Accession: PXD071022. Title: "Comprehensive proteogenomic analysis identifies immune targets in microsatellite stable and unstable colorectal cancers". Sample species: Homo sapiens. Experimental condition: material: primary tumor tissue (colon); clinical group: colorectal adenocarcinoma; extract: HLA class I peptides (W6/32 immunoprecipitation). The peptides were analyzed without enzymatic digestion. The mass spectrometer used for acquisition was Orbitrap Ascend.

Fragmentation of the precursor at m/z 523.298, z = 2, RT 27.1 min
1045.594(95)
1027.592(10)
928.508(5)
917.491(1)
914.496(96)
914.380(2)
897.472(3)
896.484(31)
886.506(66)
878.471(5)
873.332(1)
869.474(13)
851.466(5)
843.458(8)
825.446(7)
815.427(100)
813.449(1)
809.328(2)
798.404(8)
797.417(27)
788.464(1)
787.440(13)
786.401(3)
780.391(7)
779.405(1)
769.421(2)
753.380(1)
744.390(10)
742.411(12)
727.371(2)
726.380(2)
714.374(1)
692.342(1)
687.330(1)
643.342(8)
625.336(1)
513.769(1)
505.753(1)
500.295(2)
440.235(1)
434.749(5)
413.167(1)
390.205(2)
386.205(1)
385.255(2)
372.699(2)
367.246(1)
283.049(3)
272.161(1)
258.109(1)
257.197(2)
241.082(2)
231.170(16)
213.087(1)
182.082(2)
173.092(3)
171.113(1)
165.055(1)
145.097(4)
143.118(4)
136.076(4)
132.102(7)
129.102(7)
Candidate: KKQEETAVL (0.99)
Formula: C45H80N12O16
Theoretical neutral mass: 1044.5815 Da
Explained intensity: 78%
Bond coverage: 7 of 8
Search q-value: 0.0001
From protein: Synapse-associated protein 1 (SYAP1, Q96A49)
Protein positions: 301-309
Organism: Homo sapiens
Order not shown by the fragments: none
Assignments: 132.102 y1 +L | 231.170 y2 +V | 917.491 y8 | 257.197 b2 +KK | 385.255 b3 +Q | 643.342 b5 +EE | 744.390 b6 +T | 372.699 b6²⁺ | 815.427 b7 +A | 914.496 b8 +V | 367.246 b3-H2O | 625.336 b5-H2O | 726.380 b6-H2O | 797.417 b7-H2O | 798.404 b7-NH3 | 896.484 b8-H2O | 897.472 b8-NH3 | 886.506 a8 | 1045.594 parent | 143.118 int. AV-CO | 145.097 int. TA-CO | 171.113 int. AV | 173.092 int. TA | 258.109 int. QE | 272.161 int. TAV | 386.205 int. KQE